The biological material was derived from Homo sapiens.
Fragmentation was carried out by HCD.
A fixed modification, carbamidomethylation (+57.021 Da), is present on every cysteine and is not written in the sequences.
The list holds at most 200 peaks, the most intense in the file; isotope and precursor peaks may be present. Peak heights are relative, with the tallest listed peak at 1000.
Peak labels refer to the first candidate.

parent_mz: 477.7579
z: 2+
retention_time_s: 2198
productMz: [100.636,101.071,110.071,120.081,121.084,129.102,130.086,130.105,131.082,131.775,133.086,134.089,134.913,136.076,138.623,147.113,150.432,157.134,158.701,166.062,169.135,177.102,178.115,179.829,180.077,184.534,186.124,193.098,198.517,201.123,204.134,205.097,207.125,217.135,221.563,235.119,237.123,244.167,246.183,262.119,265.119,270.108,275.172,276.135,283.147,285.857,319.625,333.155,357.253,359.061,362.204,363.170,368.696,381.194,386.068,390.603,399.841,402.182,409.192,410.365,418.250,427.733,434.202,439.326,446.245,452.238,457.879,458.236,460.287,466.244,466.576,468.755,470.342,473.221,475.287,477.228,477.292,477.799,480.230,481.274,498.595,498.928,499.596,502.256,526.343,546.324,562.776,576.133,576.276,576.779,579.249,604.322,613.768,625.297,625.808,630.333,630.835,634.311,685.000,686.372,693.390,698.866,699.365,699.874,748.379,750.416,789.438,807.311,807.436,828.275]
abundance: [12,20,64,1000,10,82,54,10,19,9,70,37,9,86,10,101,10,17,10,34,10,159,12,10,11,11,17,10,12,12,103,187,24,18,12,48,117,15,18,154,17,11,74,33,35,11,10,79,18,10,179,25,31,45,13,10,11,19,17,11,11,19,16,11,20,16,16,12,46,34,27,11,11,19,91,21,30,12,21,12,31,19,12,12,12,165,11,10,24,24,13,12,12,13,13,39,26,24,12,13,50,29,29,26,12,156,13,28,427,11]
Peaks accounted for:
  120.081 F immonium
  121.084 F immonium M+1
  129.102 y1-H2O
  130.086 y1-NH3
  130.105 y1-H2O M+1
  147.113 y1
  177.102 a2
  186.124 y2-H2O
  201.123 internal-IS
  204.134 y2
  205.097 b2
  262.119 b3
  275.172 y3
  276.135 internal-GFA
  333.155 internal-GGFA
  362.204 y4
  468.755 prec-H2O++
  475.287 y5
  546.324 y6
  693.390 y7
  750.416 y8
  807.436 y9
Proposed sequence: FGGFAISAGK [99%]
Modifications: none
Error: +4.4 ppm
Explained intensity: 63%
Protein match: ATP-dependent RNA helicase DDX42 (DDX42, Q86XP3)